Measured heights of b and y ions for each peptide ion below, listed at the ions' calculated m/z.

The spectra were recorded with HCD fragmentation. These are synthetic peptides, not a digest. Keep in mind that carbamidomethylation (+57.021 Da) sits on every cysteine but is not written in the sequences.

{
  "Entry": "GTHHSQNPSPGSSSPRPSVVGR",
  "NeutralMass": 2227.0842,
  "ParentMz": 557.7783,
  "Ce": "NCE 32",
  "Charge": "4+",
  "msms": {"641.847": [100, "y13²⁺"], "428.234": [11, "y13³⁺"], "762.328": [10, "b7"], "593.320": [9, "y12²⁺"], "733.889": [9, "y15²⁺"], "381.668": [8, "b7²⁺"], "430.194": [8, "b8²⁺"], "685.363": [6, "y14²⁺"], "473.710": [6, "b9²⁺"], "564.810": [3, "y11²⁺"], "175.119": [2, "y1"], "648.285": [2, "b6"], "433.194": [2, "b4"], "946.413": [1, "b9"], "521.294": [1, "y10²⁺"], "477.778": [1, "y9²⁺"], "520.226": [1, "b5"], "790.911": [1, "y16²⁺"], "434.262": [1, "y8²⁺"], "489.595": [1, "y15³⁺"], "159.076": [1, "b2"], "324.646": [1, "b6²⁺"], "614.362": [1, "y6"]}
}

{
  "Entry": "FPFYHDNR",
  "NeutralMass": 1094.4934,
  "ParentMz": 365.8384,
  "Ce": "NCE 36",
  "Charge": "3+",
  "msms": {"289.162": [100, "y2"], "271.128": [46, "y4²⁺"], "541.248": [35, "y4"], "404.189": [29, "y3"], "704.311": [25, "y5"], "175.119": [23, "y1"], "245.128": [18, "b2"], "851.379": [12, "y6"], "352.659": [8, "y5²⁺"], "426.193": [2, "y6²⁺"]}
}

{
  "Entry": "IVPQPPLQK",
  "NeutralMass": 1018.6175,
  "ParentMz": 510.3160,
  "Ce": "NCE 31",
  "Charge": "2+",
  "msms": {"582.361": [100, "y5"], "404.240": [41, "y7²⁺"], "807.472": [22, "y7"], "213.160": [7, "b2"], "485.308": [4, "y4"], "147.113": [3, "y1"], "291.684": [2, "y5²⁺"], "710.420": [2, "y6"], "275.171": [1, "y2"], "453.774": [1, "y8²⁺"], "388.255": [1, "y3"]}
}

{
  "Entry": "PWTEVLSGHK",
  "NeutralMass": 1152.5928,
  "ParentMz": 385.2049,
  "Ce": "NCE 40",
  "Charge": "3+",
  "msms": {"284.139": [100, "b2"], "428.225": [81, "y4"], "385.187": [52, "b3"], "514.230": [46, "b4"], "284.172": [38, "y2"], "541.309": [27, "y5"], "341.193": [21, "y3"], "147.113": [13, "y1"], "613.298": [5, "b5"], "214.616": [5, "y4²⁺"], "640.378": [3, "y6"], "271.158": [1, "y5²⁺"]}
}

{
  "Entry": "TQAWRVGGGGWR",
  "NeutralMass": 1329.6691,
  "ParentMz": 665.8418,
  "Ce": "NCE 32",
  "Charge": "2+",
  "msms": {"230.114": [100, "b2"], "175.119": [96, "y1"], "589.284": [72, "y6"], "688.353": [66, "y7"], "301.151": [47, "b3"], "643.331": [38, "b5"], "970.485": [29, "b10"], "1156.565": [27, "b11"], "532.263": [19, "y5"], "615.318": [15, "y11²⁺"], "551.289": [14, "y10²⁺"], "515.770": [13, "y9²⁺"], "799.421": [10, "b7"], "361.198": [7, "y2"]}
}

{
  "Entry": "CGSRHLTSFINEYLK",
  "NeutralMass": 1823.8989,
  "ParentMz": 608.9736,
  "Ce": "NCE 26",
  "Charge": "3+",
  "msms": {"406.695": [100, "b7²⁺"], "356.171": [94, "b6²⁺"], "701.830": [90, "b12²⁺"], "1013.530": [87, "y8"], "598.251": [76, "b5"], "147.113": [70, "y1"], "666.346": [56, "y5"], "1114.578": [50, "y9"], "779.430": [47, "y6"], "926.498": [43, "y7"], "450.211": [42, "b8²⁺"], "637.309": [42, "b11²⁺"], "783.362": [41, "b13²⁺"], "523.745": [36, "b9²⁺"], "552.303": [28, "y4"], "260.197": [28, "y2"], "804.431": [27, "y13²⁺"], "423.260": [15, "y3"], "299.629": [15, "b5²⁺"], "711.336": [15, "b6"], "1046.484": [11, "b9"]}
}

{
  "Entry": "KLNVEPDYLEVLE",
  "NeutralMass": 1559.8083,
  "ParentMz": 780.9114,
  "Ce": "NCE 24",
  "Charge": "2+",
  "msms": {"261.145": [100, "y2"], "148.060": [46, "y1"], "1201.610": [28, "b10"], "455.298": [21, "b4"], "959.483": [18, "b8"], "1072.567": [15, "b9"], "977.483": [14, "y8"], "360.213": [12, "y3"], "489.255": [10, "y4"], "536.787": [10, "b9²⁺"], "1106.525": [9, "y9"], "242.186": [4, "b2"]}
}

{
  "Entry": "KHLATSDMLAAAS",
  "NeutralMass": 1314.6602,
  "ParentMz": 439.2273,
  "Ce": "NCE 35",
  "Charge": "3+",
  "msms": {"106.050": [100, "y1"], "884.429": [37, "b8"], "177.087": [28, "y2"], "442.718": [27, "b8²⁺"], "499.260": [24, "b9²⁺"], "377.198": [17, "b7²⁺"], "753.389": [17, "b7"], "534.779": [16, "b10²⁺"], "997.514": [9, "b9"], "450.282": [9, "b4"], "379.245": [8, "b3"], "266.161": [7, "b2"], "1068.551": [5, "b10"], "551.330": [3, "b5"], "570.298": [3, "b11²⁺"], "638.362": [2, "b6"], "1139.588": [1, "b11"], "276.169": [1, "b5²⁺"], "248.124": [1, "y3"], "319.685": [1, "b6²⁺"], "225.645": [1, "b4²⁺"]}
}

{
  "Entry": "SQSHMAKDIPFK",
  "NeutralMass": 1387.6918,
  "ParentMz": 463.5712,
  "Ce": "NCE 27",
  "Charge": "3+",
  "msms": {"587.308": [100, "y10²⁺"], "391.234": [33, "y3"], "147.113": [23, "y1"], "216.098": [23, "b2"], "619.345": [14, "y5"], "504.318": [14, "y4"], "949.518": [14, "y8"], "543.792": [12, "y9²⁺"], "818.477": [10, "y7"], "294.181": [8, "y2"], "443.198": [8, "b8²⁺"], "475.262": [6, "y8²⁺"], "651.337": [6, "y11²⁺"], "499.740": [6, "b9²⁺"], "747.440": [5, "y6"], "642.266": [4, "b6"], "374.224": [4, "y6²⁺"], "621.800": [3, "b11²⁺"], "385.684": [3, "b7²⁺"], "998.472": [3, "b9"], "571.229": [3, "b5"], "548.266": [3, "b10²⁺"], "409.742": [2, "y7²⁺"], "885.388": [2, "b8"], "303.130": [2, "b3"]}
}